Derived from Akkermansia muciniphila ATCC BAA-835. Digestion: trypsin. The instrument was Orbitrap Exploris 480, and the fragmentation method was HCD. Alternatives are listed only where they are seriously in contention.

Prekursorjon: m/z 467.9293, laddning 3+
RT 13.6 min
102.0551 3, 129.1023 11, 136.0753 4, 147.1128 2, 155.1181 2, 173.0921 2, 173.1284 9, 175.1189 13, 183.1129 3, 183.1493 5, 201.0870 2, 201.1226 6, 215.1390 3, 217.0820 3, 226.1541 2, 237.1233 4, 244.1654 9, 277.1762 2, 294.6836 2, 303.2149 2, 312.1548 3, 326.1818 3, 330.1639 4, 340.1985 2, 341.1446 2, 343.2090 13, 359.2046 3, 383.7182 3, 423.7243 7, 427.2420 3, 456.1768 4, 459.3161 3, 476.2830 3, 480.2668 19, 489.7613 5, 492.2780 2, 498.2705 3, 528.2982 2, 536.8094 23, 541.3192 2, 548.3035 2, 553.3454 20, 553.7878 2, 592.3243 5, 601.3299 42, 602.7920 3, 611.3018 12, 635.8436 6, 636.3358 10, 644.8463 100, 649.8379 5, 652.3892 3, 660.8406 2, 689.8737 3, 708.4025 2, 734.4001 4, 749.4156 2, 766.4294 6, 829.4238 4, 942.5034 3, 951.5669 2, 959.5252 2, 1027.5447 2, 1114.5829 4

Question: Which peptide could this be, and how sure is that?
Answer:
  LSEILEEERKR [0.99]

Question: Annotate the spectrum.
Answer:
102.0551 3 immonium E, 129.1023 11 ?, 136.0753 4 ?, 147.1128 2 ?, 155.1181 2 ?, 173.0921 2 ?, 173.1284 9 a2, 175.1189 13 y1, 183.1129 3 b2-H2O, 183.1493 5 ?, 201.0870 2 ?, 201.1226 6 b2, 215.1390 3 ?, 217.0820 3 int. SE, 226.1541 2 ?, 237.1233 4 ?, 244.1654 9 ?, 277.1762 2 ?, 294.6836 2 y4++, 303.2149 2 y2, 312.1548 3 b3-H2O, 326.1818 3 ?, 330.1639 4 b3, 340.1985 2 ?, 341.1446 2 ?, 343.2090 13 ?, 359.2046 3 y5++, 383.7182 3 ?, 423.7243 7 y6++, 427.2420 3 ?, 456.1768 4 ?, 459.3161 3 y3, 476.2830 3 ?, 480.2668 19 y7++, 489.7613 5 ?, 492.2780 2 ?, 498.2705 3 ?, 528.2982 2 y8-NH3++, 536.8094 23 y8++, 541.3192 2 ?, 548.3035 2 ?, 553.3454 20 ?, 553.7878 2 ?, 592.3243 5 y9-H2O++, 601.3299 42 y9++, 602.7920 3 ?, 611.3018 12 ?, 635.8436 6 y10-H2O++, 636.3358 10 y10-NH3++, 644.8463 100 y10++, 649.8379 5 ?, 652.3892 3 ?, 660.8406 2 ?, 689.8737 3 ?, 708.4025 2 ?, 734.4001 4 ?, 749.4156 2 ?, 766.4294 6 ?, 829.4238 4 y6-NH3, 942.5034 3 y7-NH3, 951.5669 2 ?, 959.5252 2 y7, 1027.5447 2 ?, 1114.5829 4 ?